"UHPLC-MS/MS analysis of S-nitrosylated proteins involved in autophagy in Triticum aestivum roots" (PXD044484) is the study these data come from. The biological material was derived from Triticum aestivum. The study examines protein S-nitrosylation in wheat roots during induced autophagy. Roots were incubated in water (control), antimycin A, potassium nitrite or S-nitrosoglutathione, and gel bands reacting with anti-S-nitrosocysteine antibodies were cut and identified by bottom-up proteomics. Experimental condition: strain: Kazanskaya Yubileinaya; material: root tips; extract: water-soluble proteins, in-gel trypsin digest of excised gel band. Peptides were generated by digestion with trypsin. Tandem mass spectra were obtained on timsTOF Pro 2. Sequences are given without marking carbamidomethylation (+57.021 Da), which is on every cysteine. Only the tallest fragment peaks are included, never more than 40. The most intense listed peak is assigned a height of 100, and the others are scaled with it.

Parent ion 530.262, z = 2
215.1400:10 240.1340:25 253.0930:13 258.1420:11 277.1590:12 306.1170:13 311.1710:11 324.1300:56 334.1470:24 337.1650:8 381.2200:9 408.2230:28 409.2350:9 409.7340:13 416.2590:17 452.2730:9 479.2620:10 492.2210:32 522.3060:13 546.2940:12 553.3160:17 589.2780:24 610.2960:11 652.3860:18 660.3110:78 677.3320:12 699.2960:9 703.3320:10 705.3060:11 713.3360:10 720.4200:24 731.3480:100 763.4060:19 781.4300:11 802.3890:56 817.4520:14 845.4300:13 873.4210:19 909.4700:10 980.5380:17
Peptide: DHAPAPAAAAPA - firm, 99%
Mods: none; Monoisotopic mass: 1058.5145 Da; Share of listed intensity explained: 61%; Bonds covered: 8 of 11; Observed mass: 1058.509 Da
Assignments:
215.1400 10 ?
240.1340 25 y3-H2O
253.0930 13 b2
258.1420 11 y3
277.1590 12 ?
306.1170 13 b3-H2O
311.1710 11 y4-H2O
324.1300 56 b3
334.1470 24 ?
337.1650 8 ?
381.2200 9 ?
408.2230 28 internal PAPAA
409.2350 9 ?
409.7340 13 ?
416.2590 17 ?
452.2730 9 ?
479.2620 10 internal PAPAAA
492.2210 32 b5
522.3060 13 ?
546.2940 12 ?
553.3160 17 ?
589.2780 24 b6
610.2960 11 ?
652.3860 18 ?
660.3110 78 b7
677.3320 12 ?
699.2960 9 ?
703.3320 10 ?
705.3060 11 ?
713.3360 10 b8-H2O
720.4200 24 ?
731.3480 100 b8
763.4060 19 ?
781.4300 11 ?
802.3890 56 b9
817.4520 14 ?
845.4300 13 a10
873.4210 19 b10
909.4700 10 ?
980.5380 17 ?